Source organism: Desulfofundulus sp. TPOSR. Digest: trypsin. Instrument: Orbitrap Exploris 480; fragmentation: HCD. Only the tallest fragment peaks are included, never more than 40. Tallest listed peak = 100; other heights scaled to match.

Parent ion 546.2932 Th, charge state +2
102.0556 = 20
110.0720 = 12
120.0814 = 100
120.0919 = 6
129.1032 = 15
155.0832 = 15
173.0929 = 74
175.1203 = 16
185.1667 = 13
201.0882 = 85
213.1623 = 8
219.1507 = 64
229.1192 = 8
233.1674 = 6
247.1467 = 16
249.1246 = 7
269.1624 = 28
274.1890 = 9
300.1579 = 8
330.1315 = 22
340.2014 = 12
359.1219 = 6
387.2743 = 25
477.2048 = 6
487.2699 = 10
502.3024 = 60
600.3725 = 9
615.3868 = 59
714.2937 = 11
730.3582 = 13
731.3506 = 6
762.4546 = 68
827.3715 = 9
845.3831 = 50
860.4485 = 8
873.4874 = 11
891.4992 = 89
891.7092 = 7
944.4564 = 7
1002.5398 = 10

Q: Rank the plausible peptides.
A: AEEFIDIVR
Confidence: 99%

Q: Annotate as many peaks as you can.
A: {"102.0556": "imm(E)", "120.0814": "imm(F)", "173.0929": "a2", "175.1203": "y1", "185.1667": "internal-IV-CO", "201.0882": "b2", "213.1623": "internal-IV", "229.1192": "internal-ID", "274.1890": "y2", "330.1315": "b3", "387.2743": "y3", "477.2048": "b4", "502.3024": "y4", "615.3868": "y5", "762.4546": "y6", "873.4874": "y7-H2O", "891.4992": "y7", "1002.5398": "y8-H2O"}

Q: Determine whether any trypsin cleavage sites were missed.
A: Zero missed sites.

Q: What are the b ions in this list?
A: b2, b3 and b4.

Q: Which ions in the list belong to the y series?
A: y1, y2, y3, y4, y5, y6 and y7.